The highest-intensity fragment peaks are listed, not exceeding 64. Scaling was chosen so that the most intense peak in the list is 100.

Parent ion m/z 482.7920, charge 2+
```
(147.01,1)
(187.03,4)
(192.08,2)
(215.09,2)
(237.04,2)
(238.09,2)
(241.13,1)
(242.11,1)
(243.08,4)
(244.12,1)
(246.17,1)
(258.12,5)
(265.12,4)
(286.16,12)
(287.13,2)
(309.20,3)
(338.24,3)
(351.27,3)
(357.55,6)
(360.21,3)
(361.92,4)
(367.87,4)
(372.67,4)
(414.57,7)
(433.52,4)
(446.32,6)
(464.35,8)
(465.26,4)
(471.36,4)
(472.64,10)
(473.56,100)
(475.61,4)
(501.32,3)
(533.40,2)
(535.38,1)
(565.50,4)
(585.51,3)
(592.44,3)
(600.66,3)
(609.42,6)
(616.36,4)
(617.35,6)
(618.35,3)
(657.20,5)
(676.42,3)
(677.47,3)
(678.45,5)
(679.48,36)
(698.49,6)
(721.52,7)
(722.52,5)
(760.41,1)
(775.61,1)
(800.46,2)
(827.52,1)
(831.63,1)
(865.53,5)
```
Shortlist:
1. VWNTLSIK[+4.0251] (0.99)
Precursor error: +0.3 ppm; Bonds covered: 5 of 7; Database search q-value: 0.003; Protein match: Gem-associated protein 5 (GEMIN5, Q8TEQ6); Residues: 406-413; Species: Homo sapiens; Precursor neutral mass: 963.569 Da; Residues the ladder does not order: S6-K8
Labelled peaks:
  258.12 a2
  286.16 b2
  351.27 y3
  446.32 y4-H2O
  464.35 y4
  473.56 p-H2O^2
  501.32 b4
  565.50 y5
  679.48 y6
  865.53 y7

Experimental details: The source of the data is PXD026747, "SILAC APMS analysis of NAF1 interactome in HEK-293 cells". The sample was obtained from Homo sapiens. Conditions of this sample: strain: Flp-In T-REx 293; material: cells; time: 3 h induction. Enzyme used for proteolysis: trypsin. Mass spectrometer: LTQ Orbitrap Elite. Fragment tolerance: 0.5 m/z.